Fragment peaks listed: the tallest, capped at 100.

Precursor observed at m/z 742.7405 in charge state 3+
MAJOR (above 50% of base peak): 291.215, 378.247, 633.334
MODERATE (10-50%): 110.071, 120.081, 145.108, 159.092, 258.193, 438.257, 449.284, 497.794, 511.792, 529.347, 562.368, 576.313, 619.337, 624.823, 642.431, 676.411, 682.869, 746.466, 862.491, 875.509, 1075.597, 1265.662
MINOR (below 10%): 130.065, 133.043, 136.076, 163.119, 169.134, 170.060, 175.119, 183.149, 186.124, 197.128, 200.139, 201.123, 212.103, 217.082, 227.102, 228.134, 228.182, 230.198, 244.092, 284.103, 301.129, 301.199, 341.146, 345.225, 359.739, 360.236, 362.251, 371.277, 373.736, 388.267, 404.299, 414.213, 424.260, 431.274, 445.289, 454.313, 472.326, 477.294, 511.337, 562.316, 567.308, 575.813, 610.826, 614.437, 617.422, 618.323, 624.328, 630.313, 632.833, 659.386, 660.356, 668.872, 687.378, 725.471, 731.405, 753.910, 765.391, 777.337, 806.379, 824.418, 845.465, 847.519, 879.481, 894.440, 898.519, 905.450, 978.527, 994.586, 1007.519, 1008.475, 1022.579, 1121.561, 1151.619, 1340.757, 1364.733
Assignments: 291.22 y1 +K(itraq4), 378.25 y2 +S, 449.28 y3 +A, 562.37 y4 +L, 676.41 y5 +N, 862.49 y6 +W, 1075.60 y8 +NV, 258.19 b1 +(itraq4)-L, 345.23 b2 +S, 617.42 b3 +K(itraq4), 746.47 b4 +E, 373.74 b4(2+), 875.51 b5 +E, 438.26 b5(2+), 1022.58 b6 +F, 511.79 b6(2+), 1151.62 b7 +E, 576.31 b7(2+), 1265.66 b8 +N, 633.33 b8(2+), 1364.73 b9 +V, 682.87 b9(2+), 360.24 y2-H2O, 431.27 y3-H2O, 659.39 y5-NH3, 845.47 y6-NH3, 567.31 b7-H2O(2+), 624.33 b8-H2O(2+), 624.82 b8-NH3(2+), 824.42 b11-NH3(2+), 230.20 a1, 994.59 a6, 200.14 int(NL-CO), 228.13 int(NL), 244.09 int(EN), 301.13 int(WN), 414.21 int(WNL), 618.32 int(SK(itraq4)EE), 120.08 imm F, 159.09 imm W, 145.11 cleaved tag
Best candidate: (itraq4)-LSK(itraq4)EEFENVWNLASK(itraq4) 0.99
Precursor error: -2.7 ppm; Intensity explained: 69%; Bond coverage: 14 of 14; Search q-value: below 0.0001; Protein: EF-hand domain-containing family member B (Efhb, Q8CDU5); Protein positions: 808-822; Protein's organism: Mus musculus; Measured neutral mass: 2225.200 Da; Residues the ladder does not order: none

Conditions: Species of origin: Mus musculus. Experimental condition: material: sperm; itraq mix: Cmtm4 knockout and wild type. Cleavage enzyme: trypsin. Spectra were acquired on Q Exactive.